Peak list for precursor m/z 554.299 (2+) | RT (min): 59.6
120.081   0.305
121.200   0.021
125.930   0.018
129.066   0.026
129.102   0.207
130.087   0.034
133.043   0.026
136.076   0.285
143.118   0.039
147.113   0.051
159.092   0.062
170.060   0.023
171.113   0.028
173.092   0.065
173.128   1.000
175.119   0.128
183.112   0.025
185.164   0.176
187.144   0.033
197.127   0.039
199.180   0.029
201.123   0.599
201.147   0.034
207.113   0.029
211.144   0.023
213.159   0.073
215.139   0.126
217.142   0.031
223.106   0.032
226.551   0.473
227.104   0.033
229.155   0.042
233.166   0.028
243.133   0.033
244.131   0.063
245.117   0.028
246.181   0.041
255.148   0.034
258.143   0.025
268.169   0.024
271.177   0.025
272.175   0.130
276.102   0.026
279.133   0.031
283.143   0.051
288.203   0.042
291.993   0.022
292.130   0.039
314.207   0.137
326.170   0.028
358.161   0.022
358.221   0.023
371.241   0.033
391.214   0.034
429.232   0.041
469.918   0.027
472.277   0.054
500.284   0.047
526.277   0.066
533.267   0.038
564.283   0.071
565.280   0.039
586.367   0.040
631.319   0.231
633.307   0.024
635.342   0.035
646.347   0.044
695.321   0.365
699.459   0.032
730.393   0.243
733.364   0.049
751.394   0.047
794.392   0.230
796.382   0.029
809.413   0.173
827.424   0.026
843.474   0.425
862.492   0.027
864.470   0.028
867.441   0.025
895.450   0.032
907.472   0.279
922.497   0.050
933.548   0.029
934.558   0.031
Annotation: {"175.119": "y1 +R", "288.203": "y2 +I", "564.283": "y4 +EM(+15.99)", "695.321": "y5 +M", "794.392": "y6 +V", "907.472": "y7 +L", "201.123": "b2 +TV", "314.207": "b3 +L", "271.177": "y2-NH3", "371.241": "y3-CH4SO", "500.284": "y4-CH4SO", "631.319": "y5-CH4SO", "730.393": "y6-CH4SO", "843.474": "y7-CH4SO", "183.112": "b2-H2O", "173.128": "a2"}
ID: TVLVMEM(+15.99)IR [95%]
Mods: oxidation on M7
Elemental formula: C47H86N12O14S2
Calculated monoisotopic mass: 1106.5828 Da
Cleavages seen: 6 of 8
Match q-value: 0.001
Protein: ATP synthase subunit beta (atpD, A0ABX5QTU6)
Protein positions: 162-170
Protein's organism: Fervidobacterium changbaicum
Measured neutral mass: 1106.583 Da
Stretches of unproven order: T1-V2, E6-M7

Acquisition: Species: Fervidobacterium changbaicum. Sample details: strain: CBS-1; genome: CP026721. The digest was prepared with trypsin. The measurements were made on Orbitrap Exploris 480.